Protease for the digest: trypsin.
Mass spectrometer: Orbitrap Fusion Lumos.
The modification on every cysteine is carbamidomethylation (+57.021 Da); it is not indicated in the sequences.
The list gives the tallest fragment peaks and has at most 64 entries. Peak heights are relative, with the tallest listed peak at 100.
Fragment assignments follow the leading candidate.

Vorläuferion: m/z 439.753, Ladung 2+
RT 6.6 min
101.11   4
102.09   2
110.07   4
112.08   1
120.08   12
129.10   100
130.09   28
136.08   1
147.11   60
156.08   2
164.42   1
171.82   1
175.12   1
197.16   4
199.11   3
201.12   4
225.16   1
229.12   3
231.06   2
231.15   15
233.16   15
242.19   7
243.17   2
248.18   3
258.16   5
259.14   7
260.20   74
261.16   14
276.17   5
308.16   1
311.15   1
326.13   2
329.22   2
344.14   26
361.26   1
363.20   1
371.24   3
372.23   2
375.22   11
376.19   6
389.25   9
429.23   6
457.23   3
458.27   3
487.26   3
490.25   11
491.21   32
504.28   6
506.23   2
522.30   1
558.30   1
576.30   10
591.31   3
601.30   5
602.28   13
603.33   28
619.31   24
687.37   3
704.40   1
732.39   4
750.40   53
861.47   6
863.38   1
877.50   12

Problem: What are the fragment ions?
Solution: 101.11 a1 | 120.08 Imm-F | 129.10 y1-H2O | 130.09 y1-NH3 | 147.11 y1 | 201.12 int(LD-CO) | 229.12 int(LD) | 231.06 int(DD) | 233.16 int(FL-CO) | 242.19 y2-H2O | 243.17 y2-NH3 | 248.18 a2 | 258.16 b2-H2O | 259.14 b2-NH3 | 260.20 y2 | 261.16 int(FL) | 276.17 b2 | 344.14 int(LDD) | 361.26 a3 | 371.24 b3-H2O | 372.23 b3-NH3 | 375.22 y3 | 376.19 int(FLD) | 389.25 b3 | 457.23 int(LDDI) | 487.26 b4-NH3 | 490.25 y4 | 491.21 int(FLDD) | 504.28 b4 | 591.31 a5 | 601.30 b5-H2O | 602.28 b5-NH3 | 603.33 y5 | 619.31 b5 | 704.40 a6 | 732.39 b6 | 750.40 y6

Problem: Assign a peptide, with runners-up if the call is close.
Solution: KFLDDIK - very high

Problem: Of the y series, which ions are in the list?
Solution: y1, y2, y3, y4, y5 and y6.

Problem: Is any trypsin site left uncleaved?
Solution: The sequence shows 1: after K1.

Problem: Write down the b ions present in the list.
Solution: b2, b3, b4, b5 and b6.